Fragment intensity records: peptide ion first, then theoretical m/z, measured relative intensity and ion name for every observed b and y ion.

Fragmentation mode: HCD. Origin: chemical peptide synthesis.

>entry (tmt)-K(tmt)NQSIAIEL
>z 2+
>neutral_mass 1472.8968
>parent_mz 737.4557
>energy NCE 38
# mass/charge,norm. int.,Ion
132.102,1,y1
261.145,2,y2
458.784,47,b4++
515.326,55,b5++
550.845,100,b6++
587.428,3,b1
607.387,22,b7++
671.908,14,b8++
701.471,2,b2
829.530,2,b3
916.562,5,b4
1029.646,4,b5
1100.683,5,b6

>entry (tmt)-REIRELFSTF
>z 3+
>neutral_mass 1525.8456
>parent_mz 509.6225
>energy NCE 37
# mass/charge,norm. int.,Ion
166.086,100,y1
193.639,6,b1++
258.161,3,b2++
267.134,20,y2
386.271,6,b1
392.753,14,b4++
457.274,26,b5++
513.817,25,b6++
515.314,8,b2
587.351,41,b7++
628.398,3,b3
630.867,46,b8++
681.391,11,b9++

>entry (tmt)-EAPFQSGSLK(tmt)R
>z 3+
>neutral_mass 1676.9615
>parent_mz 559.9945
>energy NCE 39
# mass/charge,norm. int.,Ion
175.119,34,y1
323.234,3,y3++
359.213,47,b1
395.261,3,y5++
430.250,100,b2
438.777,5,y6++
502.806,5,y7++
527.303,11,b3
576.340,5,y8++
624.867,61,y9++
660.385,47,y10++
674.371,34,b4
752.432,21,b10++
789.514,5,y5
802.430,8,b5
876.546,13,y6
1004.605,5,y7
1033.515,3,b8
1151.673,3,y8
1248.726,3,y9

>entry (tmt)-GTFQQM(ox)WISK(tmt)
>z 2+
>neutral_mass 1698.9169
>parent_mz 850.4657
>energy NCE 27
# mass/charge,norm. int.,Ion
287.192,16,b1
376.276,52,y1
388.239,24,b2
463.308,100,y2
535.308,28,b3
576.392,35,y3
663.366,37,b4
762.471,32,y4
791.425,37,b5
909.507,13,y5
938.460,18,b6
1037.565,12,y6
1124.540,11,b7
1165.624,10,y7
1237.624,24,b8
1324.656,8,b9

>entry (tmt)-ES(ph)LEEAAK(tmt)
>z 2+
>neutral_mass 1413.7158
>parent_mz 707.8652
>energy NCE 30
# mass/charge,norm. int.,Ion
359.213,75,b1
376.276,80,y1
447.313,43,y2
518.350,75,y3
526.211,50,b2
639.295,12,b3
647.393,68,y4
768.338,37,b4
776.435,74,y5
889.519,100,y6
897.380,20,b5
968.418,12,b6
1039.455,15,b7
1056.518,17,y7

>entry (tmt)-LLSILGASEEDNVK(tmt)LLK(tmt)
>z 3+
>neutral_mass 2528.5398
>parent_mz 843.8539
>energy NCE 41
# mass/charge,norm. int.,Ion
343.254,93,b1
376.276,43,y1
456.338,59,b2
480.355,7,y4++
489.360,27,y2
529.889,4,y5++
543.370,100,b3
586.910,13,y6++
602.444,24,y3
644.424,2,y7++
656.454,45,b4
708.945,2,y8++
769.539,23,b5
816.982,1,y10++
826.560,23,b6
852.501,1,y11++
881.012,3,y12++
897.597,11,b7
937.554,2,y13++
959.702,10,y4
964.559,1,b14++
984.629,4,b8
1058.770,2,y5
1113.672,4,b9
1172.813,4,y6
1242.714,2,b10
1357.741,7,b11
1471.784,4,b12
1570.853,2,b13
1632.957,1,y10
1761.016,1,y12

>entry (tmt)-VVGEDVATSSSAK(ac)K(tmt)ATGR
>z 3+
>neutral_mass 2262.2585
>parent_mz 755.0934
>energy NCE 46
# mass/charge,norm. int.,Ion
175.119,14,y1
232.140,6,y2
329.239,61,b1
333.188,6,y3
381.245,2,y5++
404.225,11,y4
428.307,23,b2
466.298,3,y6++
485.328,13,b3
614.371,16,b4
632.365,4,y10++
729.398,100,b5
761.483,4,y5
828.466,18,b6
899.504,9,b7
1089.658,3,y8
1176.690,5,y9
1263.722,6,y10
1364.770,4,y11
1435.807,4,y12

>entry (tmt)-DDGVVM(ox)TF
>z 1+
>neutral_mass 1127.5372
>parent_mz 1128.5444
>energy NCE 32
# mass/charge,norm. int.,Ion
166.086,2,y1
345.197,16,b1
414.169,2,y3
460.224,52,b2
517.246,33,b3
616.314,100,b4
715.382,85,b5
862.418,15,b6
963.465,7,b7

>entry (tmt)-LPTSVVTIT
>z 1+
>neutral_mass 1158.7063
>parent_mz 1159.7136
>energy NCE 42
# mass/charge,norm. int.,Ion
343.254,100,b1
440.307,8,b2
541.355,18,b3
628.387,48,b4
727.455,20,b5
826.524,9,b6
927.571,2,b7